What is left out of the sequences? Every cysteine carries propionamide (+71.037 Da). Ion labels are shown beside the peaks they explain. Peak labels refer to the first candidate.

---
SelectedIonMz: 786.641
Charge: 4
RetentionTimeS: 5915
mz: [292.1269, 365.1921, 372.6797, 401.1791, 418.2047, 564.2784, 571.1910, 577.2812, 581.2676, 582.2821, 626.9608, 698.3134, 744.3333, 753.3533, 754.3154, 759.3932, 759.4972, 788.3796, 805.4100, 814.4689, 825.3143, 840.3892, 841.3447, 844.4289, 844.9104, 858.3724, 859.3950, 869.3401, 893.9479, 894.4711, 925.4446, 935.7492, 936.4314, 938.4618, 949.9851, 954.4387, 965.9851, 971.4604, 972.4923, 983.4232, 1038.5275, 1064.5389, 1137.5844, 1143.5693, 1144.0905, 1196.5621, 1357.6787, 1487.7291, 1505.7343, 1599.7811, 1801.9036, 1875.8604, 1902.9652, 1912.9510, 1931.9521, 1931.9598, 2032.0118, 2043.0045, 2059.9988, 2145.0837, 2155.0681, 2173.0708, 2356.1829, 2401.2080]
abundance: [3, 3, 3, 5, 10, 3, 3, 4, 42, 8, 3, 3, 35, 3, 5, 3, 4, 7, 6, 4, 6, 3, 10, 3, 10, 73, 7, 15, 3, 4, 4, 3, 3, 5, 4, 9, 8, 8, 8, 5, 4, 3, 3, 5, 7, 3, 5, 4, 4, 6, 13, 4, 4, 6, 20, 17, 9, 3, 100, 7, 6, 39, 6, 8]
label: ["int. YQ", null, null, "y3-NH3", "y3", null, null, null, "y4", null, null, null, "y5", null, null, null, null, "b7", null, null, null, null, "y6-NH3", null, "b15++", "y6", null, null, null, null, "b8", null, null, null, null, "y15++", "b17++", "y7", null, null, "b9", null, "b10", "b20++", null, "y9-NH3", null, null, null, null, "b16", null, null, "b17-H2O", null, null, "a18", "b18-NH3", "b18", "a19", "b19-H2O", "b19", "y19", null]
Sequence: LAQMCGLHIVVHADELEELINYYQDR
Confidence: very strong, 99%
Alternatives: n/a
Monoisotopic mass: 3142.5216 Da | Intensity explained: 68% | Backbone bonds with an ion: 14 of 25 | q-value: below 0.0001 | Neutral mass: 3142.535 Da | Residues whose order the peaks leave open: L1-L7, H12-E15, Q24-R26

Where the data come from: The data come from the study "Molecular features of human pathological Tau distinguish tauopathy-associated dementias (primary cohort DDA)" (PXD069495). The sample originates from Homo sapiens. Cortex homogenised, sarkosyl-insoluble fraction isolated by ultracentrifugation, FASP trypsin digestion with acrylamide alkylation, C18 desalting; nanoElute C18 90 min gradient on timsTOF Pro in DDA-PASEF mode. Proteolysis: trypsin. Data acquired on timsTOF Pro.